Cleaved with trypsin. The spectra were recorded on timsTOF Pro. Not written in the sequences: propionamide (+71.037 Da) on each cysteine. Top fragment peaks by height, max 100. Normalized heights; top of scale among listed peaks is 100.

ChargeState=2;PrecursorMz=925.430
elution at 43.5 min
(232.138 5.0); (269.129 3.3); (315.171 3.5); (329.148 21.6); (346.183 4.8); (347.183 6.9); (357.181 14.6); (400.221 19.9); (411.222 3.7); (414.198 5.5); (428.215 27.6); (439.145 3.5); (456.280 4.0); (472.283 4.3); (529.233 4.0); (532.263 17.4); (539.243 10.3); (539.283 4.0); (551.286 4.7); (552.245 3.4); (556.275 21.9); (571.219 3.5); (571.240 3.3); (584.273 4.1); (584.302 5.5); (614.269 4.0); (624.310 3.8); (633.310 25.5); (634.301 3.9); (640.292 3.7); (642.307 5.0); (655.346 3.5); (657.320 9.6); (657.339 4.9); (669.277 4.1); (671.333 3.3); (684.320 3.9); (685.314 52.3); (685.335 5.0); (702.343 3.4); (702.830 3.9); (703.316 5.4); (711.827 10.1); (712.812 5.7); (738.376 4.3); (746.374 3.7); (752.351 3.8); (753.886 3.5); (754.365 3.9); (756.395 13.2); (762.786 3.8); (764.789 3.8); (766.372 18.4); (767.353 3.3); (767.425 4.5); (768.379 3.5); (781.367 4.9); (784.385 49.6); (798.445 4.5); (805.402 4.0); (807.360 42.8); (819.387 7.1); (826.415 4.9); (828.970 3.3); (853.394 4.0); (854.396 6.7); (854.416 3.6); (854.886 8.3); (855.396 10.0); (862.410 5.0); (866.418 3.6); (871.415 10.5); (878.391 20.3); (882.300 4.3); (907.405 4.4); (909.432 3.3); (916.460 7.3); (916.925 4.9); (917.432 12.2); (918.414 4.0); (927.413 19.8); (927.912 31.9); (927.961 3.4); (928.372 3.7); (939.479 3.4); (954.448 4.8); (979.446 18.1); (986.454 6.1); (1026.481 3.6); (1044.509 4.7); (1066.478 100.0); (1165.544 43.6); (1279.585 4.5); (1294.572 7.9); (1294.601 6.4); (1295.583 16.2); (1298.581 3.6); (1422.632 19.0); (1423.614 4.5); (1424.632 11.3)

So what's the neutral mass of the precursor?
Evaluating 2 × (m/z − 1.00728) gives 1848.845 Da.

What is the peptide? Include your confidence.
AAEGVQEVSTACTWNGR
Reliability: 99%
Other contenders: none found

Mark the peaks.
1066.48 (y(9)+) | 685.31 (b(7)+) | 784.39 (b(8)+) | 1165.54 (y(10)+) | 807.36 (y(6)+) | 428.22 (b(5)+) | 633.31 (y(5)+) | 556.28 (b(6)+) | 329.15 (b(4)+) | 878.39 (y(7)+) | 400.22 (a(5)+) | 1422.63 (y(12)+) | 766.37 (b(8)-H2O+) | 979.45 (y(8)+) | 532.26 (y(4)+) | 756.40 (a(8)+) | 871.42 (b(9)+) | 539.24 (b(6)-NH3+) | 711.83 (y(12)++) | 657.32 (a(7)+) | 1294.57 (y(11)+) | 854.40 (y(15)++) | 414.20 (int EGVQ) | 703.32 (y(12)-NH3++) | 232.14 (y(2)+) | 781.37 (y(14)-NH3++) | 916.93 (precursor-NH3++) | 346.18 (y(3)+) | 954.45 (b(10)-H2O+) | 853.39 (b(9)-H2O+) | 702.83 (y(12)-H2O++) | 752.35 (y(13)-H2O++) | 1026.48 (b(11)-NH3+) | 767.35 (b(8)-NH3+)

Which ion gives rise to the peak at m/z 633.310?
m/z 633.310 corresponds to y(5)+, i.e. the last 5 residues (TWNGR), charge 1+.

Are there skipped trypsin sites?
Missed sites: 0.

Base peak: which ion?
Ion: y(9)+. m/z: 1066.478. Corresponds to the last 9 residues (STACTWNGR), charge 1+.

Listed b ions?
b4, b5, b6, b7, b8 and b9.